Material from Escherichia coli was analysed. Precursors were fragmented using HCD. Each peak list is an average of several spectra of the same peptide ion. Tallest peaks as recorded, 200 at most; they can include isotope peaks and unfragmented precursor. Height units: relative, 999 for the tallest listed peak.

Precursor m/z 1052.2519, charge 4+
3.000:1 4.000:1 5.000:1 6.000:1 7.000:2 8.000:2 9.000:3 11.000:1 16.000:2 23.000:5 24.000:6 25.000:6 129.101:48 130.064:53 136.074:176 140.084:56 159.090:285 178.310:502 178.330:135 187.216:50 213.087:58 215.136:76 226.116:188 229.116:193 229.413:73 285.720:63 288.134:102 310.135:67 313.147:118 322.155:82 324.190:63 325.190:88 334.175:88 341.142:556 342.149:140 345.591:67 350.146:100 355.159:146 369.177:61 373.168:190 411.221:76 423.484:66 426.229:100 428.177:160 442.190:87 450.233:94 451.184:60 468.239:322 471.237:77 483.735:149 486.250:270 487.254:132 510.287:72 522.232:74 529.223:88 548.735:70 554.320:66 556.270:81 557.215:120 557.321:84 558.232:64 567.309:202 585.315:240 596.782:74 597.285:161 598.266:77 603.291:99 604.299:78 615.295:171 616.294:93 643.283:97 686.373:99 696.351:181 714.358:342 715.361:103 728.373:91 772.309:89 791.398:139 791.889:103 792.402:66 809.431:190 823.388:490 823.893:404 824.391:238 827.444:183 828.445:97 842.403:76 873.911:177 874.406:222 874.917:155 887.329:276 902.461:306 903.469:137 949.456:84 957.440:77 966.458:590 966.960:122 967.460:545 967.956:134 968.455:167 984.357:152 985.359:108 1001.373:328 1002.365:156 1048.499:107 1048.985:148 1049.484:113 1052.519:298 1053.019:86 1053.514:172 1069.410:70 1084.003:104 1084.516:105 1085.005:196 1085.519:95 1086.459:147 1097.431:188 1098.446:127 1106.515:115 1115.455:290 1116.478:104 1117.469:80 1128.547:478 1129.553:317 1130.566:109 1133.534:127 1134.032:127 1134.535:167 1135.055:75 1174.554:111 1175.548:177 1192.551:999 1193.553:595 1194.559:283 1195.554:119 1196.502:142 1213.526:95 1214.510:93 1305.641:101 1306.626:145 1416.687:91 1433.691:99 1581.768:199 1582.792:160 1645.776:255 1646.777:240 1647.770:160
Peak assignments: y8 = 966.458, y8++ = 483.735, y10 +PE = 1192.551, y10++ = 596.782, y11 +L = 1305.641, y12 +Q = 1433.691, y14 +PD = 1645.776, y14++ = 823.388, y15++ +T = 873.911, y18++ +AYW = 1084.003, y19++ +V = 1133.534, b4 = 373.168, b5 +L = 486.250, b6 +V = 585.315, b7 +E = 714.358, b8 +I = 827.444, y1-H2O = 129.101, y8-CH4SO = 902.461, y10-CH4SO = 1128.547, y10-H2O = 1174.554, y12-NH3 = 1416.687, y14-CH4SO = 1581.768, y14-CH4SO++ = 791.398, b3-H2O = 226.116, b4-H2O = 355.159, b5-H2O = 468.239, b6-H2O = 567.309, b7-H2O = 696.351, b8-H2O = 809.431, a6 = 557.321, a7 = 686.373, internal-PD = 213.087, internal-VE = 229.116, internal-WT = 288.134, internal-PTN = 313.147, internal-YW-CO = 322.155, internal-VAY = 334.175, internal-PDQ = 341.142, internal-YW = 350.146, internal-IPTN = 426.229, internal-PTND = 428.177, internal-TPDQ = 442.190, internal-ELVE = 471.237, internal-AYWT = 522.232, internal-PTNDE = 557.215, immonium Y = 136.074, immonium W = 159.090, internal-PDQ isotope = 342.149, b5 isotope = 487.254, b7 isotope = 715.361, y14-CH4SO++ isotope = 791.889, y14-CH4SO++ 2nd isotope = 792.402, y14++ isotope = 823.893, y14++ 2nd isotope = 824.391, b8 isotope = 828.445, y15++ isotope = 874.406, y15++ 2nd isotope = 874.917, y8-CH4SO isotope = 903.469, y8 isotope = 967.460, y8 2nd isotope = 968.455, y18++ isotope = 1084.516, y18++ 2nd isotope = 1085.005, y18++ 3rd isotope = 1085.519, y10-CH4SO isotope = 1129.553, y10-CH4SO 2nd isotope = 1130.566, y19++ isotope = 1134.032, y19++ 2nd isotope = 1134.535, y19++ 3rd isotope = 1135.055, y10 isotope = 1193.553, y10 2nd isotope = 1194.559, y10 3rd isotope = 1195.554, y11 isotope = 1306.626, y14-CH4SO isotope = 1582.792, y14 isotope = 1646.777, y14 2nd isotope = 1647.770
Possible sequences:
1. GSVELVEIPTNDETNDNIVAYWTPDQLPEPGKEM(ox)NFK	very likely, 90%
Mods: oxidation on M34
Chemical formula: C185H281N45O65S
Theoretical neutral mass: 4204.9787 Da
Share of listed intensity explained: 68%
Bonds covered: 13 of 36
Protein match: Glucans biosynthesis protein G (mdoG, P33136)
Protein positions: 346-382
Order not fixed by the main ion series: G1-E4, P9-I18, A20-W22, P24-D25, P28-E29, P30-K37